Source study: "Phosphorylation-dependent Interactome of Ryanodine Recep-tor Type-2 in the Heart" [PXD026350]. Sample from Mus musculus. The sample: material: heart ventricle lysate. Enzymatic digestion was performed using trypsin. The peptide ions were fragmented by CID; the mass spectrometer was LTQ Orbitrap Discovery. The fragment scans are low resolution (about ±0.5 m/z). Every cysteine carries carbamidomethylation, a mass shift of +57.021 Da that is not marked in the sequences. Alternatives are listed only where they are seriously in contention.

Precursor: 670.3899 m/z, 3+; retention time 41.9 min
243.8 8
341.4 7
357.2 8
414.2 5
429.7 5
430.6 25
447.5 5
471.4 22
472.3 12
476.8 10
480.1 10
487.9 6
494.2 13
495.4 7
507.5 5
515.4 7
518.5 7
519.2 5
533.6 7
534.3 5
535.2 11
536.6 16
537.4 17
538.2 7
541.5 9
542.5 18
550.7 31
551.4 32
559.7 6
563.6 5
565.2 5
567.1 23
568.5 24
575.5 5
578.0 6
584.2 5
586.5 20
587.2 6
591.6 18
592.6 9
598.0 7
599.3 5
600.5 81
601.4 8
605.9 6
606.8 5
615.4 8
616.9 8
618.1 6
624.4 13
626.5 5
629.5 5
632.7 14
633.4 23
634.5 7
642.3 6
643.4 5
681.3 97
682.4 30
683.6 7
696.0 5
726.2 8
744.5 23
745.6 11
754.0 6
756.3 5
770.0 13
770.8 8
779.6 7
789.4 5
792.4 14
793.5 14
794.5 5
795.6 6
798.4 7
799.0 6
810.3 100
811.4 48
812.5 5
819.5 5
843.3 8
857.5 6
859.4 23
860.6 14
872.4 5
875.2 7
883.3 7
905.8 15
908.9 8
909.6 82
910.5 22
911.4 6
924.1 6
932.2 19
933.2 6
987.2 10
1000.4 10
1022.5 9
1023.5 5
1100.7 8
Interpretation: AKKM(+15.99)GLVDQLVEPLGPGIK
How sure: very high
Modified residues: oxidation on M4
Calculated monoisotopic mass: 2008.1391 Da
Intensity explained: 55%
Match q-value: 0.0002
Organism: Mus musculus
Neutral mass: 2008.148 Da
Order taken from the database: A1-K2, K3-V7, P13-L14, P16-I18
Annotation: 414.2 y4, 430.6 b8^2+, 471.4 y5, 494.2 b9^2+, 550.7 b10^2+, 591.6 b11-H2O^2+, 600.5 b11^2+, 633.4 y12^2+, 681.3 y7, 682.4 y7 13C, 744.5 b7, 745.6 b7 13C, 770.0 b14^2+, 792.4 y8-H2O, 810.3 y8, 811.4 y8 13C, 859.4 b8, 860.6 b8 13C, 905.8 y17^2+, 909.6 y9, 910.5 y9 13C, 932.2 b18^2+, 1022.5 y10, 1023.5 y10 13C, 1100.7 b10